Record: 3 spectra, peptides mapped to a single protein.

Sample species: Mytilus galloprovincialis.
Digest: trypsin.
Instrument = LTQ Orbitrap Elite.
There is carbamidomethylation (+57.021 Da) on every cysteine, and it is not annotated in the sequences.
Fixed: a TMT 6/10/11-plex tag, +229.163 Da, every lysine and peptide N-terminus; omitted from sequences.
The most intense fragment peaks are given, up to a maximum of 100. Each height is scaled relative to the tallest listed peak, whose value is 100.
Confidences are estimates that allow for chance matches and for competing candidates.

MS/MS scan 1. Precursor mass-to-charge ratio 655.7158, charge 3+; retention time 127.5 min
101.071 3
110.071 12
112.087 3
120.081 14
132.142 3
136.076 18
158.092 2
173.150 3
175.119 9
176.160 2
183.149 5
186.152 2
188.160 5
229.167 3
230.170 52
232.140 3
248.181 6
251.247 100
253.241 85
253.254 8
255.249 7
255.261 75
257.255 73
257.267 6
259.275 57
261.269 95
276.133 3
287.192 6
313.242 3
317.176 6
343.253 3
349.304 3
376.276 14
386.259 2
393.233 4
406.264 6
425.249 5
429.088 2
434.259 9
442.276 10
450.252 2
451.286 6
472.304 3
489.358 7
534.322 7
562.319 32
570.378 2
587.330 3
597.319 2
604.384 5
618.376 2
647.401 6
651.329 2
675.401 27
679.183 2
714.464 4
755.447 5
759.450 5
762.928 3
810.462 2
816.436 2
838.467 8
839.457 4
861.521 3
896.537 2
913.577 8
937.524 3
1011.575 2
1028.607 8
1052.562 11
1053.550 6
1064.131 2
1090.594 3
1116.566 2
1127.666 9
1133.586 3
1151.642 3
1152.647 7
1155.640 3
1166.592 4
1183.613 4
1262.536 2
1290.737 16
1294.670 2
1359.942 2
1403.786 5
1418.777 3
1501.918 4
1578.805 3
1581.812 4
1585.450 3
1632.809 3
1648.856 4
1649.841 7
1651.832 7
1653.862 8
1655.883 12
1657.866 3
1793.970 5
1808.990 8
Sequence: GFQIYVDNKPLGR
How sure: 99%
Fragment annotation: 175.119: y1, 232.140: y2, 442.276: y4, 913.577: y6, 1028.607: y7, 1127.666: y8, 1290.737: y9, 287.192: b1, 434.259: b2, 562.319: b3, 675.401: b4, 838.467: b5, 937.524: b6, 1052.562: b7, 1166.592: b8, 158.092: y1-17, 425.249: y4-17, 1011.575: y7-17, 406.264: a2, 534.322: a3, 587.330: internal DNK, 101.071: imm. Q, 112.087: imm. R-17, 120.081: imm. F, 136.076: imm. Y, 230.170: cleaved tag

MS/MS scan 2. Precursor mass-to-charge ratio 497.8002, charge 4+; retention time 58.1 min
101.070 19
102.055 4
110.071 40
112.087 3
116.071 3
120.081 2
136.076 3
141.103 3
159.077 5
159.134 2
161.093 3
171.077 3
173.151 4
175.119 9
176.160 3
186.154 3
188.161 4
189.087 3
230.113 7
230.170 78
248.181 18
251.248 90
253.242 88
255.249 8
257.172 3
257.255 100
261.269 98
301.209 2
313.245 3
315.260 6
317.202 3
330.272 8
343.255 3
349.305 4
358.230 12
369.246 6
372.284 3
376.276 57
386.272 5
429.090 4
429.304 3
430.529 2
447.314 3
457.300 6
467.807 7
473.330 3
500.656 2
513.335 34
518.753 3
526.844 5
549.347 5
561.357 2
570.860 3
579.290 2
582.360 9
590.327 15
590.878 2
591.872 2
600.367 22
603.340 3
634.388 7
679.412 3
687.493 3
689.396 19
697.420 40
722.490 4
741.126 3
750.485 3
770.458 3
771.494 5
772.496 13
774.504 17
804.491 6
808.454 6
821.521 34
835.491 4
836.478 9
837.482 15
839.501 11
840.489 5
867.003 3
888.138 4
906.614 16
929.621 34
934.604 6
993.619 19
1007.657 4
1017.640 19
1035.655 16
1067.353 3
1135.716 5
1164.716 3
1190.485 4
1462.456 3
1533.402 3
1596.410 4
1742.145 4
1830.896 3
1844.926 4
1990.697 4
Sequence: RPPAVAITQQPSHK
How sure: 99%
Fragment annotation: 376.276: y1, 513.335: y2, 257.172: y2^2, 600.367: y3, 697.420: y4, 386.272: b1, 750.485: b5, 821.521: b6, 934.604: b7, 467.807: b7^2, 1035.655: b8, 582.360: b9^2, 679.412: y4-18, 808.454: y5-17, 634.388: b4-17, 317.202: b4-18^2, 804.491: b6-17, 1017.640: b8-18, 722.490: a5, 906.614: a7, 1007.657: a8, 101.070: imm. Q, 110.071: imm. H, 112.087: imm. R-17, 230.170: cleaved tag

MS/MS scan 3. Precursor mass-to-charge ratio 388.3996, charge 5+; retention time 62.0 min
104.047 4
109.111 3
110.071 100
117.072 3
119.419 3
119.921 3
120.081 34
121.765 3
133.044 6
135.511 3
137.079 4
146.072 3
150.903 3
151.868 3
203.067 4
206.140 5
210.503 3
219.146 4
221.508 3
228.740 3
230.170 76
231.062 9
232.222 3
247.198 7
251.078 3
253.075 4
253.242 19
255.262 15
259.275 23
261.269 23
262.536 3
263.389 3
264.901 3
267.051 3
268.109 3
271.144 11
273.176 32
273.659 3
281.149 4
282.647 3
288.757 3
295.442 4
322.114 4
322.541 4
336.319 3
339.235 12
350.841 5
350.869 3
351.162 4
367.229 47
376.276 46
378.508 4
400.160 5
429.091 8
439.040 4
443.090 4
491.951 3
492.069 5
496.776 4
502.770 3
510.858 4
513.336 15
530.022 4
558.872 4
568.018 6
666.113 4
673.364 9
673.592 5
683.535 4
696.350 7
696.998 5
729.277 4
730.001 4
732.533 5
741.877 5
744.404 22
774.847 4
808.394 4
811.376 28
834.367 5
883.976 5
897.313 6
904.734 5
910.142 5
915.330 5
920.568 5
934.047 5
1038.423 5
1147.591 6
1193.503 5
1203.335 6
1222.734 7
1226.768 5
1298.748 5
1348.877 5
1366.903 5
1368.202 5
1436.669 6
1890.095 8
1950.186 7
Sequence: HVDDDFHVACHK
How sure: 99%
Fragment annotation: 376.276: y1, 513.336: y2, 673.364: y3, 744.404: y4, 367.229: b1, 696.350: b4, 811.376: b5, 339.235: a1, 400.160: internal DFH, 110.071: imm. H, 120.081: imm. F, 133.044: imm. C(cam), 230.170: cleaved tag

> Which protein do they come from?
Fibronectin type-III domain-containing protein (MGAL_10B018343, A0A8B6G0F8).